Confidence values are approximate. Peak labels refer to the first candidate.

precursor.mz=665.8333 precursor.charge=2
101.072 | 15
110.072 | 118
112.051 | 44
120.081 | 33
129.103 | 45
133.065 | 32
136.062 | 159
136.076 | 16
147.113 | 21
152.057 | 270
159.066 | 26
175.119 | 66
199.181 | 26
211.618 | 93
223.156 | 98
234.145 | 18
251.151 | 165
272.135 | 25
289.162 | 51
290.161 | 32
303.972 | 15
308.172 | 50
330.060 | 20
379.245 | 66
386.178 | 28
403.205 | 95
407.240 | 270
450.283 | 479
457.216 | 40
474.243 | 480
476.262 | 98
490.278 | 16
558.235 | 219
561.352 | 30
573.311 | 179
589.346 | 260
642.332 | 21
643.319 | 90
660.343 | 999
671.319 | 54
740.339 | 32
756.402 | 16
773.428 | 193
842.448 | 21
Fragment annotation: y1 +R at 175.119, y2 +N at 289.162, y3 +N at 403.205, y4 +A at 474.243, y5 +V at 573.311, y6 +S at 660.343, y7 +I at 773.428, b2 +HI at 251.151, b3 +G at 308.172, b4 +V at 407.240, b5 +C[Trioxidation] at 558.235, b6 +I at 671.319, y2-NH3 at 272.135, y3-NH3 at 386.178, y4-NH3 at 457.216, y6-H2O at 642.332, y6-NH3 at 643.319, y7-NH3 at 756.402, b3-H2O at 290.161, b7-H2O at 740.339, a2 at 223.156, a4 at 379.245, immonium H at 110.072
Best match: HIGVC[Trioxidation]ISVANNR
Confidence: toss-up, 45%
Lower-ranked matches: HLGVC[Trioxidation]ISVANNR [toss-up, 45%]

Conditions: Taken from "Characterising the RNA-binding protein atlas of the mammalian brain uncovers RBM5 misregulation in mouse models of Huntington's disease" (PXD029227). Taxon: Mus musculus. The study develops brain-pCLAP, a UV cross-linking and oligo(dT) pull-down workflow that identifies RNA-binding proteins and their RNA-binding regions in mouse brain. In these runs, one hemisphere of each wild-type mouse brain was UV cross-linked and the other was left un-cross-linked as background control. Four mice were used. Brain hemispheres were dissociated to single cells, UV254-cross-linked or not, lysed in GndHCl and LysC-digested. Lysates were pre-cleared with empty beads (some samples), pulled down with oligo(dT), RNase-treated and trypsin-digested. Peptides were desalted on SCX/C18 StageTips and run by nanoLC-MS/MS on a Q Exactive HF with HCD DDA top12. Proteins were subjected to digestion with trypsin. Fragmentation mode: HCD.